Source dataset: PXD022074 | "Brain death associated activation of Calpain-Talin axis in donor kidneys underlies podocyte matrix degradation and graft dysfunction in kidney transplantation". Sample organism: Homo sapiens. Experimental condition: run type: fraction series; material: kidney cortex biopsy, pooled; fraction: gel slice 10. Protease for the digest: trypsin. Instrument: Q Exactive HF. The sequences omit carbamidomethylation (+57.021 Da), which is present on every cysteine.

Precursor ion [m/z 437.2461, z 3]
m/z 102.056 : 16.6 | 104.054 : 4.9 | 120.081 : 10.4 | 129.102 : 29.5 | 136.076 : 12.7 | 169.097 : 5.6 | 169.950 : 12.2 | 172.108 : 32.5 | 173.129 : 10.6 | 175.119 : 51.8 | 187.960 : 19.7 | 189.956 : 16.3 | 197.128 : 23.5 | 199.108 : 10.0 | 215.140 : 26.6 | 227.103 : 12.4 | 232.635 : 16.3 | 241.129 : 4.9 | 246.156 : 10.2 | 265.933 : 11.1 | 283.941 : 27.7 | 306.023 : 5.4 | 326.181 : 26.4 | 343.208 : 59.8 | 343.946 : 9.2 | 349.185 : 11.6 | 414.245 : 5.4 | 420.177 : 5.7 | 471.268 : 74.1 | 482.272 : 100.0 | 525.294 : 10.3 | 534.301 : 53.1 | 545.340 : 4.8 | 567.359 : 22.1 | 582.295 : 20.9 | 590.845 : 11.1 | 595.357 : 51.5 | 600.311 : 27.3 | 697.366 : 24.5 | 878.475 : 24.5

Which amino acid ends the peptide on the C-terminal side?
The residue is arginine (R).

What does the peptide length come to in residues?
A total of 12 residues.

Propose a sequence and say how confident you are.
ELTRLPEGAPAR [secure, 99%]

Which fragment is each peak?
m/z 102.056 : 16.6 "a1" | 104.054 : 4.9 "none" | 120.081 : 10.4 "none" | 129.102 : 29.5 "none" | 136.076 : 12.7 "none" | 169.097 : 5.6 "AP internal" | 169.950 : 12.2 "none" | 172.108 : 32.5 "y3(2+)" | 173.129 : 10.6 "none" | 175.119 : 51.8 "y1" | 187.960 : 19.7 "none" | 189.956 : 16.3 "none" | 197.128 : 23.5 "none" | 199.108 : 10.0 "PE-CO internal" | 215.140 : 26.6 "a2" | 227.103 : 12.4 "PE internal" | 232.635 : 16.3 "none" | 241.129 : 4.9 "none" | 246.156 : 10.2 "y2" | 265.933 : 11.1 "none" | 283.941 : 27.7 "none" | 306.023 : 5.4 "none" | 326.181 : 26.4 "y3-NH3" | 343.208 : 59.8 "y3" | 343.946 : 9.2 "none" | 349.185 : 11.6 "y7(2+)" | 414.245 : 5.4 "y4" | 420.177 : 5.7 "none" | 471.268 : 74.1 "y5" | 482.272 : 100.0 "b4-H2O" | 525.294 : 10.3 "y10-H2O(2+)" | 534.301 : 53.1 "y10(2+)" | 545.340 : 4.8 "none" | 567.359 : 22.1 "none" | 582.295 : 20.9 "y6-H2O" | 590.845 : 11.1 "y11(2+)" | 595.357 : 51.5 "b5-H2O" | 600.311 : 27.3 "y6" | 697.366 : 24.5 "y7" | 878.475 : 24.5 "b8-H2O"

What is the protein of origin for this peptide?
Kelch repeat and BTB domain-containing protein 11 (KBTBD11, O94819), residues 339 to 350.